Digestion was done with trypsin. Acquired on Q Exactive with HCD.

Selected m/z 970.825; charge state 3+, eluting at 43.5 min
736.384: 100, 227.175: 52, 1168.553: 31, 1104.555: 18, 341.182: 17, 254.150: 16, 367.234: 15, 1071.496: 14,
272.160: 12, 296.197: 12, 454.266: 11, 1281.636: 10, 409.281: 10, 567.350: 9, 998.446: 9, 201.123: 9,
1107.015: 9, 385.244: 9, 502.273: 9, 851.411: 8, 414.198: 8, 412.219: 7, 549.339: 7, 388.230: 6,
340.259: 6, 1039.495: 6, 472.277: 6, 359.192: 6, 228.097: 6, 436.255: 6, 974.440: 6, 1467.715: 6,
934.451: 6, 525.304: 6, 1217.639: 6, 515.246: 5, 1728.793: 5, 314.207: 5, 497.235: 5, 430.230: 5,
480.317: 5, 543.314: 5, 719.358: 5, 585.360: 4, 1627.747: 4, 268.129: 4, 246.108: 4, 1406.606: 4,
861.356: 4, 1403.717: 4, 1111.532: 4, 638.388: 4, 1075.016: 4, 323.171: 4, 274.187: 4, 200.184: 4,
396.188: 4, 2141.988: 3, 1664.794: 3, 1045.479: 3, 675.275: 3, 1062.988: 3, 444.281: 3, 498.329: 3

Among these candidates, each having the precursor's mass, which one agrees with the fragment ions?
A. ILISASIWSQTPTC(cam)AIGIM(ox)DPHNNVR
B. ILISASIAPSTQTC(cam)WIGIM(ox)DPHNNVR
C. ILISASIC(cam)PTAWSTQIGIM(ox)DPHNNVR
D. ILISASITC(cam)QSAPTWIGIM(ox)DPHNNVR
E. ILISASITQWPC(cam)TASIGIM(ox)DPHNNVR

B, sequence ILISASIAPSTQTC(cam)WIGIM(ox)DPHNNVR.

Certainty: 99%
Labelled peaks: 736.384 y6, 227.175 b2, 1168.553 y10, 1104.555 y10-CH4SO, 254.150 internal ISA-H2O, 1071.496 y18(2+), 272.160 internal ISA, 296.197 internal LIS-H2O, 1281.636 y11, 409.281 b4-H2O, 567.350 b6-H2O, 998.446 y8, 201.123 internal IS, 1107.015 y19(2+), 385.244 internal LISA, 502.273 y4, 851.411 y7, 414.198 internal PSTQ, 388.230 y3, 340.259 b3, 1039.495 y18-CH4SO(2+), 359.192 internal ISAS, 228.097 internal SAS-H2O, 1467.715 y12, 934.451 y8-CH4SO, 1217.639 y11-CH4SO, 515.246 internal PSTQT, 1728.793 y14, 314.207 internal LIS, 480.317 b5-H2O, 719.358 y6-NH3, 585.360 b6, 1627.747 y13, 246.108 internal SAS, 1403.717 y12-CH4SO, 1111.532 y9, 1075.016 y19-CH4SO(2+), 274.187 y2, 2141.988 y18, 1664.794 y14-CH4SO, 675.275 internal PSTQTC(cam), 1062.988 y18-NH3(2+), 498.329 b5